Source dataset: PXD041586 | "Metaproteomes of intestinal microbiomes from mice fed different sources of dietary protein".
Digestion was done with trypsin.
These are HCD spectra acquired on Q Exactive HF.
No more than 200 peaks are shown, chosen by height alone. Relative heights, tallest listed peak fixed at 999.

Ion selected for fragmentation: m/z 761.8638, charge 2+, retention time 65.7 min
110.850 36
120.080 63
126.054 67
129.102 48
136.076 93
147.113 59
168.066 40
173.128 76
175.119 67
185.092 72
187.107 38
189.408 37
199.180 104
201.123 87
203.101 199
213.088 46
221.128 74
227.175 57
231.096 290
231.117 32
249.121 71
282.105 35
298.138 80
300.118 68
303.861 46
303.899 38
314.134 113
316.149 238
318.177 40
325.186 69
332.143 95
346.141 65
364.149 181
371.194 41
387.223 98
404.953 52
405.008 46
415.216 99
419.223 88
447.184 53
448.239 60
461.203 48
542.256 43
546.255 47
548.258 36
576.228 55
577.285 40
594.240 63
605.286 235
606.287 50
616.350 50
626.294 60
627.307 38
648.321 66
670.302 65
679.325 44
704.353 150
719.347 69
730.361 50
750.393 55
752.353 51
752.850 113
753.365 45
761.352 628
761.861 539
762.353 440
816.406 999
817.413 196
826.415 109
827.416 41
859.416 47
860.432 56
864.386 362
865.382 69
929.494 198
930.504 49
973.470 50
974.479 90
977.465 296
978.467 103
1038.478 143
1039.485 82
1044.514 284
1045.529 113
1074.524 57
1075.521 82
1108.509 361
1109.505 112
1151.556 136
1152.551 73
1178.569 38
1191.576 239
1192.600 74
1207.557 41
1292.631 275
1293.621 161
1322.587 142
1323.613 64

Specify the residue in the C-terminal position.
K = lysine.

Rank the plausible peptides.
VTDVMLC(cam)VGETGGGK
Posterior probability: 99%

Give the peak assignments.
[(129.102, "y1-H2O"), (147.113, "y1"), (173.128, "a2"), (187.107, "y2-NH3"), (201.123, "b2"), (298.138, "b3-H2O"), (316.149, "b3"), (318.177, "y4"), (346.141, "internal-DVM"), (387.223, "a4"), (415.216, "b4"), (419.223, "y5"), (546.255, "b5"), (548.258, "y6"), (605.286, "y7"), (606.287, "y7 13C"), (704.353, "y8"), (752.850, "p-H2O++"), (761.861, "p++"), (864.386, "y9"), (865.382, "y9 13C"), (977.465, "y10"), (978.467, "y10 13C"), (1108.509, "y11"), (1109.505, "y11 13C"), (1207.557, "y12"), (1322.587, "y13")]